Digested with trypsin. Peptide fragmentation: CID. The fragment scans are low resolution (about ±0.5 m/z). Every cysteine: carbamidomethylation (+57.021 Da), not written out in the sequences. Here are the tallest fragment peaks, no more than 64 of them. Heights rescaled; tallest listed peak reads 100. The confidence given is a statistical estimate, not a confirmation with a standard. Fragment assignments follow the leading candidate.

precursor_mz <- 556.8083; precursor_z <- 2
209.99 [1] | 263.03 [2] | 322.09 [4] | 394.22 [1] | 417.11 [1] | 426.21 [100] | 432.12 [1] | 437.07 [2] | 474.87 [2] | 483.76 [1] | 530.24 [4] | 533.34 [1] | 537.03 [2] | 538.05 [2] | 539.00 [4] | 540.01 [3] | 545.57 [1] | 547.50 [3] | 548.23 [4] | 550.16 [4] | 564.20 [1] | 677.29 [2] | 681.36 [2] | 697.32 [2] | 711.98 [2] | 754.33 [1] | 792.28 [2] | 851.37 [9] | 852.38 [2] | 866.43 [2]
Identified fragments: b8 (851.37), b8 13C (852.38)
Rank 1: FVTFSVLGSR 90%
Modifications: none | Chemical formula: C52H81N13O14 | Mass error: -0.5 ppm | Bond coverage: 1 of 9 | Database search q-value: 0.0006 | Neutral mass: 1111.602 Da